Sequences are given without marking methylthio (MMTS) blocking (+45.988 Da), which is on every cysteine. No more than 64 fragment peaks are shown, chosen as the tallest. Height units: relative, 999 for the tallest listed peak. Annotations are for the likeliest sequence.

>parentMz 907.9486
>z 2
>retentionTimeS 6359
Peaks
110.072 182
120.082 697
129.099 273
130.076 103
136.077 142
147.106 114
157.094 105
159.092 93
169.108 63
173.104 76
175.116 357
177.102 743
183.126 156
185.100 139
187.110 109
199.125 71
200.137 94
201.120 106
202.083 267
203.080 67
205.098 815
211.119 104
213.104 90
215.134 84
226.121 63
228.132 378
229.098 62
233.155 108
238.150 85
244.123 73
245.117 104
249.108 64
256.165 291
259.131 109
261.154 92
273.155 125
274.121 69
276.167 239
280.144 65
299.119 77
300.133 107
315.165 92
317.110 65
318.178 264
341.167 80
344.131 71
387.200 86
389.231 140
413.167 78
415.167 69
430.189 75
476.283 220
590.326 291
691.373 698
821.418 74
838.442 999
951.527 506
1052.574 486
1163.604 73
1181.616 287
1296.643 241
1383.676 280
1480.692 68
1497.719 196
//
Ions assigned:
| m/z | ion |
|---|---|
| 120.082 | Imm-F |
| 177.102 | a2 |
| 202.083 | int(NS) |
| 205.098 | b2 |
| 228.132 | int(LN) |
| 276.167 | y2 |
| 315.165 | int(LNS) |
| 317.110 | int(NSD) |
| 318.178 | b3 |
| 476.283 | y4 |
| 590.326 | y5 |
| 691.373 | y6 |
| 821.418 | y7-NH3 |
| 838.442 | y7 |
| 951.527 | y8 |
| 1052.574 | y9 |
| 1163.604 | y10-H2O |
| 1181.616 | y10 |
| 1296.643 | y11 |
| 1383.676 | y12 |
| 1480.692 | y13-NH3 |
| 1497.719 | y13 |
Interpretation: GFLNSDETLFTNSITR 99%
Formula: C79H123N21O28; Error: -1.1 ppm; Bonds covered: 12 of 15; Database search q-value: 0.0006; Observed mass: 1813.883 Da; Residues whose order the peaks leave open: G1-F2, S13-I14, T15-R16

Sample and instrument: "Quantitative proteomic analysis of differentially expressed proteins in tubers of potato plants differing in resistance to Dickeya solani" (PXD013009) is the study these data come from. Material from Solanum tuberosum was analysed. Sample details: material: tuber tissue. The protein sample was treated with trypsin for digestion. The instrument was Q Exactive.